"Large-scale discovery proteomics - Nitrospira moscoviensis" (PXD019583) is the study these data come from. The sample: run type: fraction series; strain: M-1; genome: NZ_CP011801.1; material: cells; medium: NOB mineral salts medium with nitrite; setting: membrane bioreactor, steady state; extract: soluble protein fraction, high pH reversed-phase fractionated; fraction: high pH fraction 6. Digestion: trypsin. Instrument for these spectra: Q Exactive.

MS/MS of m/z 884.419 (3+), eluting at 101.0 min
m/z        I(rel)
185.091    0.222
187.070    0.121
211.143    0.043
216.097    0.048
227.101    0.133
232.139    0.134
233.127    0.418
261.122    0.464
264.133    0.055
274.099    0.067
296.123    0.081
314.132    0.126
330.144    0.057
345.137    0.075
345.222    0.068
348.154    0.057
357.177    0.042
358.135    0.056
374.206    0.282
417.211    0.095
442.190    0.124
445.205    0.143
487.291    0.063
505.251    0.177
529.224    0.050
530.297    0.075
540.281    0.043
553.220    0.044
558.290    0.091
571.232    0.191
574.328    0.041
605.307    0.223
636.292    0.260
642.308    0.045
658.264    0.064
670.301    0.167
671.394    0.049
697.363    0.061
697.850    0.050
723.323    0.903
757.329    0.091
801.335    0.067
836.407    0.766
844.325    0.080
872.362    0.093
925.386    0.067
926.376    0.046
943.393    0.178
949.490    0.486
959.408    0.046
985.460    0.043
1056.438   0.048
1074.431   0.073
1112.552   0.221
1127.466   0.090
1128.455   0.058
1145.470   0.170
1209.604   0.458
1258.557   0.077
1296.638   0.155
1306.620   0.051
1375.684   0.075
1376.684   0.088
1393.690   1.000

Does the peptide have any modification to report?
Yes, as follows: carbamidomethylation on C21.

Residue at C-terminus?
Arginine (R).

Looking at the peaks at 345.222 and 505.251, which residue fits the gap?
The difference is 160.029, which corresponds to cysteine (C) with carbamidomethylation, residue mass 160.031.

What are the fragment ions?
- internal-SP, 185.091
- b2, 187.070
- internal-IP, 211.143
- internal-SQ, 216.097
- internal-PE, 227.101
- y2, 232.139
- internal-PY-CO, 233.127
- internal-PY, 261.122
- b3, 274.099
- internal-ESP-H2O, 296.123
- internal-ESP, 314.132
- internal-SPY-H2O, 330.144
- internal-ESQ, 345.137
- y3, 345.222
- internal-SPY, 348.154
- internal-QEV, 357.177
- internal-PYL, 374.206
- internal-PESQ, 442.190
- internal-PSPY, 445.205
- internal-PYLL, 487.291
- y4, 505.251
- internal-PSPYL, 558.290
- internal-PESQE, 571.232
- y10++, 605.307
- y5, 636.292
- internal-PESQEV, 670.301
- y6, 723.323
- y7, 836.407
- b8, 844.325
- b9-H2O, 925.386
- b9-NH3, 926.376
- b9, 943.393
- y8, 949.490
- b10, 1074.431
- y9, 1112.552
- b11-H2O, 1127.466
- b11-NH3, 1128.455
- b11, 1145.470
- y10, 1209.604
- b12, 1258.557
- y11, 1296.638
- y12-H2O, 1375.684
- y12-H2O isotope, 1376.684
- y12, 1393.690

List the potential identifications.
GESPESQEVMAIPSPYLLSMC(+57.02)IGR
ID confidence: 0.99

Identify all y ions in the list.
y2, y3, y4, y5, y6, y7, y8, y9, y10, y11 and y12.

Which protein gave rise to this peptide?
Putative NHL repeat protein (NITMOv2_1342, A0A0K2G9Z7), residues 138 to 161.